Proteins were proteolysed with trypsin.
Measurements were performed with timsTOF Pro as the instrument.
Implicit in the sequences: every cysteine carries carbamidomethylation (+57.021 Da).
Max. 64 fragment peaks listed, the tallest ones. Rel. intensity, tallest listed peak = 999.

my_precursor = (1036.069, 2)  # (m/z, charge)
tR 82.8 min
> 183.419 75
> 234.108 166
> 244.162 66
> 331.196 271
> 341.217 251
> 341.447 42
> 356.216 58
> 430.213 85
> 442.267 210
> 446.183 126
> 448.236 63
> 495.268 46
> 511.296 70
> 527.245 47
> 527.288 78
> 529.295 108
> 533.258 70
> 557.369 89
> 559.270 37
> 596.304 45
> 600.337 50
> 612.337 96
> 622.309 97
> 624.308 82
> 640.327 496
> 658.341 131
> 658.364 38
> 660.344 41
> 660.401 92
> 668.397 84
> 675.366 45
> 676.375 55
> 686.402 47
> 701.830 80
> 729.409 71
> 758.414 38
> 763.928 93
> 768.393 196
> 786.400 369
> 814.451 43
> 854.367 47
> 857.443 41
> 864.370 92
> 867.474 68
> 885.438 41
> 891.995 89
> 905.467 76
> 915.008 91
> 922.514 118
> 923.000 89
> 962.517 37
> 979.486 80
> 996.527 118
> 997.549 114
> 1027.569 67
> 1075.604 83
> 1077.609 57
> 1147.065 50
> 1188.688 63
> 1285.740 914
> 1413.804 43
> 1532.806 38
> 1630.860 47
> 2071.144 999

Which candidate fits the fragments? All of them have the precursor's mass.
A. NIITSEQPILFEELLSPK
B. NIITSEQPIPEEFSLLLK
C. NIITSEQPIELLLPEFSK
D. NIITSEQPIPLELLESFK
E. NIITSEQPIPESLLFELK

Best fit: A
Match counts for b and y ions: 16 for A, 11 for B, 11 for C, 11 for D and 11 for E.

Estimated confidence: very strong, 99%
Peak assignments: 244.162: y2, 331.196: y3, 341.217: b3, 356.216: ELL internal, 442.267: b4, 511.296: b5-H2O, 529.295: b5, 557.369: y5, 600.337: PILFE internal, 640.327: b6-H2O, 658.341: b6, 668.397: y6-H2O, 686.402: y6, 768.393: b7-H2O, 786.400: b7, 857.443: y15-NH3²⁺, 922.514: y16²⁺, 962.517: y8, 996.527: b9, 1027.569: precursor-NH3²⁺, 1075.604: y9, 1188.688: y10, 1285.740: y11, 1413.804: y12, 2071.144: precursor